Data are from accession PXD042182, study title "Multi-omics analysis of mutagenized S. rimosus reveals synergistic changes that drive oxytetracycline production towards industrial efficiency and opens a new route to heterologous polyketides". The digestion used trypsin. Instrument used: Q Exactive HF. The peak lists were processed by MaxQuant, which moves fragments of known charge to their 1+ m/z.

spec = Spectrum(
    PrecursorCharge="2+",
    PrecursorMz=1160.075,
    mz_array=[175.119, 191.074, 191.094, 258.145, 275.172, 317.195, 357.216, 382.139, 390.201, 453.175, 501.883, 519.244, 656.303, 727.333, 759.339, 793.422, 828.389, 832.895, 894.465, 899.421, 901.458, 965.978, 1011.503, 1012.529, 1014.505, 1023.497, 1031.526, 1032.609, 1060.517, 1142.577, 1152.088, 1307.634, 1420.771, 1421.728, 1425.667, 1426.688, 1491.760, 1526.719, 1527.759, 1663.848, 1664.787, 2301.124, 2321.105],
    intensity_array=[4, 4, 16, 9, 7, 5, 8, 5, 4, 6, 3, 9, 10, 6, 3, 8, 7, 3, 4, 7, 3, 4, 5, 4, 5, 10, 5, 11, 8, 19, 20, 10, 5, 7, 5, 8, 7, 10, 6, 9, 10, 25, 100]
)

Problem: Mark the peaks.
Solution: 275.172 y2 | 390.201 y3 | 519.244 y4 | 656.303 y5 | 727.333 y6 | 828.389 y7 | 899.421 y8 | 1425.667 y12 | 1526.719 y13 | 357.216 b4 | 793.422 b8 | 894.465 b9 | 1031.526 b10 | 1307.634 b12 | 1491.760 b14 | 1663.848 b16 | 258.145 y2-NH3 | 1142.577 b11-H2O | 382.139 internal-HED | 453.175 internal-AHED

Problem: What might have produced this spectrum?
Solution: VTVGVEAHTHEFIATAHEDQK, probability 99%

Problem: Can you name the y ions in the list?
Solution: y2, y3, y4, y5, y6, y7, y8, y12 and y13.